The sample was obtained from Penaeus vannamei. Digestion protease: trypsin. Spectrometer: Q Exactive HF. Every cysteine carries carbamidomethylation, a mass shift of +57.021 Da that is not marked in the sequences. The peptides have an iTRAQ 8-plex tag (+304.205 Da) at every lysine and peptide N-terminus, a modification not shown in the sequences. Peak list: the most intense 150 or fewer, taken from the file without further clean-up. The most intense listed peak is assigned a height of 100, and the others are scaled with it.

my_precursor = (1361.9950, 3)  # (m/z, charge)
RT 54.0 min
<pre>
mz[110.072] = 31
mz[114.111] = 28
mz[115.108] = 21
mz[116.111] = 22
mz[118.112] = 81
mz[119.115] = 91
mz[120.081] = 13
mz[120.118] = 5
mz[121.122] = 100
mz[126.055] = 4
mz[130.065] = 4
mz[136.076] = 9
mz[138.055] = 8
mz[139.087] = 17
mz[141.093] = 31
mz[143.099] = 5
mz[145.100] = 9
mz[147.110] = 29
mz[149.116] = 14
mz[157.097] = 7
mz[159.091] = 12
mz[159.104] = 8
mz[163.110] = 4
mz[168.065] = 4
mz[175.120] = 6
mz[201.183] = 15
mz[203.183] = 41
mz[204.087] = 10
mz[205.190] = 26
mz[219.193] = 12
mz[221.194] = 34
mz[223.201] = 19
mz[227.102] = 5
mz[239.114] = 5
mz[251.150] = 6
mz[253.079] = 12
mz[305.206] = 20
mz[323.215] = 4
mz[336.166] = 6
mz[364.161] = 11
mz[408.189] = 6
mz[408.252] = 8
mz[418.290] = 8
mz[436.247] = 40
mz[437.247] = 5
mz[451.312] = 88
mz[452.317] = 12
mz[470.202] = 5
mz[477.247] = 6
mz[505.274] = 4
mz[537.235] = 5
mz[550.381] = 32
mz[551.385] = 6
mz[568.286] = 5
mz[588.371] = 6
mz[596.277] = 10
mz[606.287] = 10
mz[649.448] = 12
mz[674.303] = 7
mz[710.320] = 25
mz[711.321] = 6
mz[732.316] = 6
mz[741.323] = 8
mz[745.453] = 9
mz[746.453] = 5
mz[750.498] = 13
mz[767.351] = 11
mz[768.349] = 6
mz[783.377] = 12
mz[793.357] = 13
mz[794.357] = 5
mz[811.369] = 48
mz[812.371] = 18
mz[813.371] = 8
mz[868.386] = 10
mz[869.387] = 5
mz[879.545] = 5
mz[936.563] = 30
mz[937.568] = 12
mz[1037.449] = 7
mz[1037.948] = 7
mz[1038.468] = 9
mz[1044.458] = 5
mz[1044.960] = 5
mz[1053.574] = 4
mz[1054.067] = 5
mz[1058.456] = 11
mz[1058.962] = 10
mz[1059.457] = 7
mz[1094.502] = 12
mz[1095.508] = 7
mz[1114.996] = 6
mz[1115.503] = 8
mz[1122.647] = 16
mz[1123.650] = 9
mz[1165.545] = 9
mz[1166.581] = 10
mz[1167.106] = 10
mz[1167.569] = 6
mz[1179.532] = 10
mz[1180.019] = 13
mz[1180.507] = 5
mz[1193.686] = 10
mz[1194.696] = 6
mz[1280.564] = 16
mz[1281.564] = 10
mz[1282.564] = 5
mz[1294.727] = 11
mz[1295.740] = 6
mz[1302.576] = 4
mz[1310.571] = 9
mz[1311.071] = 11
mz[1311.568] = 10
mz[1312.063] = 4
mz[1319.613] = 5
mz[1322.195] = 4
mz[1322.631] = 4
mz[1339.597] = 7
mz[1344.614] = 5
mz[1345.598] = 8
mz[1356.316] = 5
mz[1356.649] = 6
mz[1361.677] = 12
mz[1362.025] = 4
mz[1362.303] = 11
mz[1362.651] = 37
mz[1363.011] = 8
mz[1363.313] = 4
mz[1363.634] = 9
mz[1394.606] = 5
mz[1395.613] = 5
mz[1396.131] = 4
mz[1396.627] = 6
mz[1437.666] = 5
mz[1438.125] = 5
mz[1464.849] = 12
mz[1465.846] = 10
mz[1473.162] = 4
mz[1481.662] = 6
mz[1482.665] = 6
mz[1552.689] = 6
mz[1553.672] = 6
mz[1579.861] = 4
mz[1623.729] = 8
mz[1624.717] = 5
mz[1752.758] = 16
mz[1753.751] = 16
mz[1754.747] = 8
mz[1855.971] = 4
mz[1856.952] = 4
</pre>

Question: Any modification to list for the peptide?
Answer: Nope.

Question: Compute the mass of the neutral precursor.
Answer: A neutral mass of 4082.963 Da follows from (m/z − 1.00728) × 3.

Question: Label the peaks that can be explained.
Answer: y1 +K = 451.312; y2 +V = 550.381; y3 +V = 649.448; y4 +T = 750.498; y5 +E = 879.545; y6 +G = 936.563; y7 +W = 1122.647; y8 +A = 1193.686; y9 +T = 1294.727; y11 +GL = 1464.849; y12 +D = 1579.861; y14 +EF = 1855.971; y16^2 +HL = 1053.574; b1 +M = 436.247; b2 +C = 596.277; b3 +N = 710.320; b4 +T = 811.369; b6 +PW = 1094.502; b7 +A = 1165.545; b8 +D = 1280.564; b9 +N = 1394.606; b10 +S = 1481.662; b11 +A = 1552.689; b12 +A = 1623.729; b13 +E = 1752.758; b16^2 +PEH = 1058.456; b17^2 +L = 1114.996; b18^2 +E = 1179.532; b20^2 +FD = 1310.571; b22^2 +GL = 1395.613; b4-H2O = 793.357; b24-NH3^2 = 1473.162; a1 = 408.252; a2 = 568.286; a4 = 783.377; precursor-NH3^3 = 1356.316; int(EP) = 227.102; int(HL) = 251.150; int(PEH) = 364.161; int(PWAD) = 470.202; int(PEHL) = 477.247; int(PEHLE) = 606.287; Imm-H = 110.072; Imm-W = 159.091; reporter = 114.111; reporter = 115.108; reporter = 116.111; reporter = 118.112; reporter = 119.115; reporter = 120.118; reporter = 121.122; b1 13C = 437.247; y1 13C = 452.317; y2 13C = 551.385; b3 13C = 711.321; b4-H2O 13C = 794.357; b4 13C = 812.371; b4 13C2 = 813.371; y6 13C = 937.568; b16^2 13C = 1058.962; b16^2 13C2 = 1059.457; b6 13C = 1095.508; b17^2 13C = 1115.503; y7 13C = 1123.650; y8 13C = 1194.696; b8 13C = 1281.564; b8 13C2 = 1282.564; y9 13C = 1295.740; b20^2 13C = 1311.071; b20^2 13C2 = 1311.568; b20^2 13C3 = 1312.063; precursor-NH3^3 13C = 1356.649; y11 13C = 1465.846; b10 13C = 1482.665; b13 13C = 1753.751; b13 13C2 = 1754.747

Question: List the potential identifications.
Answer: MCNTPWADNSAAEPEHLEFDGLTAWGETVVK
Estimated probability: 99%

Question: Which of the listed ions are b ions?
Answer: b1, b2, b3, b4, b6, b7, b8, b9, b10, b11, b12, b13, b16, b17, b18, b20 and b22.

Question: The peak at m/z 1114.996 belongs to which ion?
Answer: The annotation at m/z 1114.996 is b17^2, which stands for the first 17 residues (MCNTPWADNSAAEPEHL), charge 2+.

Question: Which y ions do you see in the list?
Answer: y1, y2, y3, y4, y5, y6, y7, y8, y9, y11, y12, y14 and y16.